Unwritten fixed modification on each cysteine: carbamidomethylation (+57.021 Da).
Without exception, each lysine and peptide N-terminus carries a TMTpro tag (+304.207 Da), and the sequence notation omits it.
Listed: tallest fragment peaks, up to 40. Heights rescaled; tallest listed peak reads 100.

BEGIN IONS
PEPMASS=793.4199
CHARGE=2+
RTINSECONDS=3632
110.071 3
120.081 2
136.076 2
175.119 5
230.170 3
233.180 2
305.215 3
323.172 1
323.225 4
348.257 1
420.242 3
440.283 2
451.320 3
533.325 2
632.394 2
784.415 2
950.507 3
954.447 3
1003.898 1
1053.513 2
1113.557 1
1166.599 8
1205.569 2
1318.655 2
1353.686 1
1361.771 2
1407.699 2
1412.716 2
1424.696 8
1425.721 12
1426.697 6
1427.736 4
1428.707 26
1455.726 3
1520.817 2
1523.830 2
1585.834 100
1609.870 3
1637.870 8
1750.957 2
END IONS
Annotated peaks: y1 +R = 175.119, y8 = 954.447, y9 +V = 1053.513, y10 +L = 1166.599, b1 +D = 420.242, b2 +L = 533.325, b3 +V = 632.394, b7 = 1113.557, prec-H2O++ = 784.415, prec = 1585.834, immonium Y = 136.076, intact tag = 305.215
Proposed peptide: DLVSCAYQVAR
Confidence: 90%
Competing matches: none found
Mods: only the fixed ones | Molecular formula: C62[13C]7H113N17[15N]2O21S | Monoisotopic mass: 1584.8255 Da | Explained intensity: 54% | Backbone bonds with an ion: 5 of 10

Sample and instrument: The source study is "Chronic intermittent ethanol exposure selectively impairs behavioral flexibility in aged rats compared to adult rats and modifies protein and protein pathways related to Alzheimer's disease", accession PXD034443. Sample source (organism): Rattus norvegicus. The sample: material: hippocampus; time: aged (70 weeks old at start); tmt mix: ethanol gavage and water gavage rats; fraction: 3. The proteins underwent trypsin digestion. The spectra were recorded on Q Exactive HF.